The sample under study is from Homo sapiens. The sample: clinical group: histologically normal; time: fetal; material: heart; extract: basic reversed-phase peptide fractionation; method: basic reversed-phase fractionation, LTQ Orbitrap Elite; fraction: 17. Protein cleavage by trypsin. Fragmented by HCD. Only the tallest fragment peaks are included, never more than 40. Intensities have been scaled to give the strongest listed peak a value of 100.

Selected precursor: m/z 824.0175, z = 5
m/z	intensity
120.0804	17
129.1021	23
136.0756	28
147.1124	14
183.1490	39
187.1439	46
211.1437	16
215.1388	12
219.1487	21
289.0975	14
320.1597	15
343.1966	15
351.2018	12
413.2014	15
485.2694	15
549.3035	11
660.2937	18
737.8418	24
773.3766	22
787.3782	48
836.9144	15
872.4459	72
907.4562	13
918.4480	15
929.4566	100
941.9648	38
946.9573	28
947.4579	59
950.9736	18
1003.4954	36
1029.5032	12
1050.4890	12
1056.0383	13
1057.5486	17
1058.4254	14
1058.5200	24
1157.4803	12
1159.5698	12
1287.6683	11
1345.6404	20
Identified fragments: 929.4566 = y8, 1057.5486 = y9 +K, 1345.6404 = y11 +C(+57.02)Q, 737.8418 = y12++ +E, 787.3782 = y13++ +V, 836.9144 = y14++ +V, 918.4480 = y15++ +Y, 946.9573 = y16++ +G, 1003.4954 = y17++ +L, 660.2937 = b6, 773.3766 = b7 +L, 872.4459 = b8 +V, 1058.5200 = b9 +W, 1159.5698 = b10 +T, 1287.6683 = b11 +K, 907.4562 = b17++, 950.9736 = b18++ +S, 1056.0383 = b20++ +PI, 941.9648 = b18-H2O++, 183.1490 = internal-PL-CO, 211.1437 = internal-PL, 289.0975 = internal-C(+57.02)Q, 320.1597 = internal-GYV, 413.2014 = internal-PLSD, 136.0756 = imm(Y), 947.4579 = y16++ isotope
Sequence: SRETADLVWTKPLSDGGSPILGYVVEC(+57.02)QKPGTAQWNR (probable)
Elemental formula: C181H283N51O57S; Error: -0.6 ppm; Backbone bonds with an ion: 17 of 36; From protein: Titin (TTN, Q8WZ42); Protein positions: 18743-18779; Residues the ladder does not order: S1-D6, P12-G17, P19-I20, C27-Q28, P30-R37